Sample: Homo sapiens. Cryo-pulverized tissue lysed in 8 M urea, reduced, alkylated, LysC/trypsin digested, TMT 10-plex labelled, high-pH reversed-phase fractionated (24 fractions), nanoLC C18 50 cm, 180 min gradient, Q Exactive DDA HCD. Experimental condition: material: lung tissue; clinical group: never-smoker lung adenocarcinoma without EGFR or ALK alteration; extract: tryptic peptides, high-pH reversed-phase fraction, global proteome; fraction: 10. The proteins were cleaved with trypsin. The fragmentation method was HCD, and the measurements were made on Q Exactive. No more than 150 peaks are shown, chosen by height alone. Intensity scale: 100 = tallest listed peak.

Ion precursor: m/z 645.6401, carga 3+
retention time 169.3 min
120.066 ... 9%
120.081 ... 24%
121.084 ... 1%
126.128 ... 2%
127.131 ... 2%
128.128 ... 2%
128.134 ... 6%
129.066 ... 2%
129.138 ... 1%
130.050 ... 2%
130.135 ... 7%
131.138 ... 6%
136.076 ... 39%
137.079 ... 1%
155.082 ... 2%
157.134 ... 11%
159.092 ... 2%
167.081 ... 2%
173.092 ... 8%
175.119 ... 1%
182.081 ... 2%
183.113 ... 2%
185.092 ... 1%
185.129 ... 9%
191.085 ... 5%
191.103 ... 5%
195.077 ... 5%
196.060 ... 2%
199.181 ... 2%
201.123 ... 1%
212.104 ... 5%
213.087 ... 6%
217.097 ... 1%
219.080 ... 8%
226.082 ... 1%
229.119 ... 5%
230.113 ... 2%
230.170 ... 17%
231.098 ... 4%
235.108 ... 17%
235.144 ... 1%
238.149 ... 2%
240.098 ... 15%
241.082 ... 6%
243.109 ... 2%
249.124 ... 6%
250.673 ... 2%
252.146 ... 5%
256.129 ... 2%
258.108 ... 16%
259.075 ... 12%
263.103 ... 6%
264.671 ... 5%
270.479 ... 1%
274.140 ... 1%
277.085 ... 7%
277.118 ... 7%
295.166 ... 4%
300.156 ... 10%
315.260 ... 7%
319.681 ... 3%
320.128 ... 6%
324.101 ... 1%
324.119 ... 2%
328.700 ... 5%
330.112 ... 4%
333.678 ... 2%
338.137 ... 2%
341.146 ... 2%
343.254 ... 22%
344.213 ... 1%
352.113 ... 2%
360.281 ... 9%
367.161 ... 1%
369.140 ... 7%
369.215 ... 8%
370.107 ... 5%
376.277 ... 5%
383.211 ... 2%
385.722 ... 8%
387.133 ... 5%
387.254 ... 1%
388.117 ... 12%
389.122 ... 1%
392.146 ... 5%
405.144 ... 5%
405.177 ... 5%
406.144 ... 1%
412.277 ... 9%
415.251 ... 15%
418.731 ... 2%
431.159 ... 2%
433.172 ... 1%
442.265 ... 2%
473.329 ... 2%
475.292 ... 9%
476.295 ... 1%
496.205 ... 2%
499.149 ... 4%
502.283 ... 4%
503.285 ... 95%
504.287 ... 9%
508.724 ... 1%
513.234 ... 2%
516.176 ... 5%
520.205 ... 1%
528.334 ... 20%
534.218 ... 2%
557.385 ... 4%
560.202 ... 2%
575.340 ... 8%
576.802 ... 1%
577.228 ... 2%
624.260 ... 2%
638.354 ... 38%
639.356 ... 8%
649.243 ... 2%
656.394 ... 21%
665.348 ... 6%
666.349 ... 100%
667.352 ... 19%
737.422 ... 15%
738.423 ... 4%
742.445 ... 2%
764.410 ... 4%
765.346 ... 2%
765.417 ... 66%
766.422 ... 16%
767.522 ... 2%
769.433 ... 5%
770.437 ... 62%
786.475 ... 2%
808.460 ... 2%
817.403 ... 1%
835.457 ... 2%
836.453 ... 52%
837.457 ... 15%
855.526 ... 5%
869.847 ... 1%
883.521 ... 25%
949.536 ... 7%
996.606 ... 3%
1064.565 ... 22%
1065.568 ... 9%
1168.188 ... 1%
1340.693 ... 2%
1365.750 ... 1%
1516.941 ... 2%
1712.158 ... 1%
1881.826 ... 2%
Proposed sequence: (+229.16)-LC(+57.02)YVALDFEQEM(+15.99)AT (confidence 99%)
Mods: a TMT 6/10/11-plex tag on the N-terminus, carbamidomethylation on C2 and oxidation on M12
Explained intensity: 68%
Measured neutral mass: 1933.898 Da
Termini: one end was not made by the enzyme
Stretches of unproven order: F8-E11
Ions assigned: 120.066 = y1, 120.081 = Imm-F, 121.084 = Imm-F isotope, 126.128 = reporter ion, 127.131 = reporter ion, 128.128 = reporter ion, 128.134 = reporter ion, 129.138 = reporter ion, 130.135 = reporter ion, 131.138 = reporter ion, 136.076 = Imm-Y, 137.079 = Imm-Y isotope, 157.134 = AL-28 internal, 173.092 = y2-18, 185.129 = AL internal, 191.085 = M(+15.99)A-28 internal, 191.103 = y2, 201.123 = LD-28 internal, 219.080 = M(+15.99)A internal, 229.119 = LD internal, 230.113 = EQ-28 internal, 230.170 = tag ion, 235.108 = DF-28 internal, 240.098 = EQ-18 internal, 249.124 = FE-28 internal, 258.108 = EQ internal, 259.075 = EM(+15.99)-18 internal, 263.103 = DF internal, 274.140 = y3-64, 277.085 = EM(+15.99) internal, 277.118 = FE internal, 300.156 = ALD internal, 315.260 = a1, 320.128 = y3-18, 324.101 = C(+57.02)Y internal, 338.137 = y3, 343.254 = b1, 387.133 = QEM(+15.99)-18 internal, 392.146 = DFE internal, 405.144 = QEM(+15.99) internal, 405.177 = FEQ internal, 406.144 = QEM(+15.99) internal isotope, 475.292 = a2, 476.295 = a2 isotope, 503.285 = b2, 504.287 = b2 isotope, 520.205 = DFEQ internal, 534.218 = FEQE internal, 577.228 = y5-18, 638.354 = a3, 639.356 = a3 isotope, 666.349 = b3, 667.352 = b3 isotope, 737.422 = a4, 738.423 = a4 isotope, 765.417 = b4, 766.422 = b4 isotope, 808.460 = a5, 836.453 = b5, 837.457 = b5 isotope, 949.536 = b6, 1064.565 = b7, 1065.568 = b7 isotope